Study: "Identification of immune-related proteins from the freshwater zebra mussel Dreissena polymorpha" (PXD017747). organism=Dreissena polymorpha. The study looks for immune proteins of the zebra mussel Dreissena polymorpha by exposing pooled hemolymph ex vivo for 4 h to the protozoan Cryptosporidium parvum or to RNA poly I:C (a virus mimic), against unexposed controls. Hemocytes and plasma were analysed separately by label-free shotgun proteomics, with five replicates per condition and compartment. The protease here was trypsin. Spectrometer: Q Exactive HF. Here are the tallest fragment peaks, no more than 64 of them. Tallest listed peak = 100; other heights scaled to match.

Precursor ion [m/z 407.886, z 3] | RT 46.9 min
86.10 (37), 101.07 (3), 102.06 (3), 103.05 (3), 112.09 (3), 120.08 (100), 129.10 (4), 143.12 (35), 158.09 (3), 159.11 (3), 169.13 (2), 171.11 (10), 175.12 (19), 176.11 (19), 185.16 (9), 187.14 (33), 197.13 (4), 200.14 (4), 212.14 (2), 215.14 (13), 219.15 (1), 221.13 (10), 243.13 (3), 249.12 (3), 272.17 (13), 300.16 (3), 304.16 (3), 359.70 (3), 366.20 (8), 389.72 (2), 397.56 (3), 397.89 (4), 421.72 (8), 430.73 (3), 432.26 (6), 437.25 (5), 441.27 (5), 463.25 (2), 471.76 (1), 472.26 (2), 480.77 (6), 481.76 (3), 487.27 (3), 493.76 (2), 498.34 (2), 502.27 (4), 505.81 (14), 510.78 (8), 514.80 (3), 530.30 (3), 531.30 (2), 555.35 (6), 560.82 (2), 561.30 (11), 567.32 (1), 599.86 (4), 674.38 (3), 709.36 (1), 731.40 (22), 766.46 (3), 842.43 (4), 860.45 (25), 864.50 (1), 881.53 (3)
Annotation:
175.12  y(1) +R
304.16  y(2) +E
432.26  y(3) +K
561.30  y(4) +E
674.38  y(5) +L
731.40  y(6) +G
366.20  y(6)++
860.45  y(7) +E
430.73  y(7)++
487.27  y(8)++ +I
249.12  b(2) +FT
158.09  y(1)-NH3
842.43  y(7)-H2O
421.72  y(7)-H2O++
221.13  a(2)
143.12  internal GL-CO
171.11  internal GL
187.14  internal TI-CO
197.13  internal TI-H2O
215.14  internal TI
243.13  internal IE
300.16  internal IEG
86.10  imm. L/I
102.06  imm. E
112.09  imm. R-NH3
120.08  imm. F
Peptide: FTIEGLEKER
Certainty: almost certain
Modified residues: none
Elemental formula: C54H88N14O18
Monoisotopic mass: 1220.6401 Da
Matched intensity: 70%
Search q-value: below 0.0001
Source protein: Microtubule-associated protein RP/EB family member 1 (DPMN_155014, A0A9D4J7I1)
Location: 221-230
Precursor neutral mass: 1220.636 Da
Residues the ladder does not order: F1-T2